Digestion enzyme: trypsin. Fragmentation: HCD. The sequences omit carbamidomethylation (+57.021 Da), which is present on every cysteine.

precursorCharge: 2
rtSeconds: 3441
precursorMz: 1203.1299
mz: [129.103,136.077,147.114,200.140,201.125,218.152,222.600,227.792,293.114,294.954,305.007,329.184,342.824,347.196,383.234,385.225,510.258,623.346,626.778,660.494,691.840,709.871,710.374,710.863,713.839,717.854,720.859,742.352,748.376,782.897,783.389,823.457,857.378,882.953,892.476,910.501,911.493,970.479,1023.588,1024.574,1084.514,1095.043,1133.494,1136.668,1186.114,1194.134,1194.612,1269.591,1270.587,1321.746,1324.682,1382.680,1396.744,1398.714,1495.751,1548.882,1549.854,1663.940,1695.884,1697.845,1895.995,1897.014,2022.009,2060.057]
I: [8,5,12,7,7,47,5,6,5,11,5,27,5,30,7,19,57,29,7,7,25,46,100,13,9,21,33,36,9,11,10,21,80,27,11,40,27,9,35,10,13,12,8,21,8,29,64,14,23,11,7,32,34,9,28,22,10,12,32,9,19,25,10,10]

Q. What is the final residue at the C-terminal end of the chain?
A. Lysine (K).

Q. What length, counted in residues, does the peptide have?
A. A total of 21 residues.

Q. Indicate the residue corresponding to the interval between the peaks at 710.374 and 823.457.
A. For a gap of 113.083, the match is leucine or isoleucine (L/I), with residue mass 113.084.

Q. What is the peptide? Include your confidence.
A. LRDQNDDLNGQILSLSLYEAK
Confidence: 0.99

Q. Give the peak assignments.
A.
| m/z | ion |
|---|---|
| 710.374 | y6 |
| 857.378 | b7 |
| 1194.612 | prec-NH3^2 |
| 510.258 | y4 |
| 218.152 | y2 |
| 910.501 | y8 |
| 742.352 | b6 |
| 1023.588 | y9 |
| 1382.680 | b12 |
| 1695.884 | b15 |
| 347.196 | y3 |
| 1194.134 | prec-H2O^2 |
| 623.346 | y5 |
| 1495.751 | b13 |
| 882.953 | b16-H2O^2 |
| 329.184 | y3-H2O |
| 691.840 | b12^2 |
| 1897.014 | b17 isotope |
| 1548.882 | y14 |
| 1136.668 | y10 |
| 823.457 | y7 |
| 1895.995 | b17 |
| 385.225 | b3 |
| 1269.591 | b11 |
| 1084.514 | b9 |
| 147.114 | y1 |
| 892.476 | y8-H2O |
| 1321.746 | y12 |
| 782.897 | b14-H2O^2 |
| 783.389 | b14-NH3^2 |
| 970.479 | b8 |
| 748.376 | b13^2 |
| 129.103 | y1-H2O |
| 201.125 | y2-NH3 |
| 626.778 | b11-NH3^2 |
| 200.140 | y2-H2O |
| 136.077 | immonium Y |
| 293.114 | internal YE |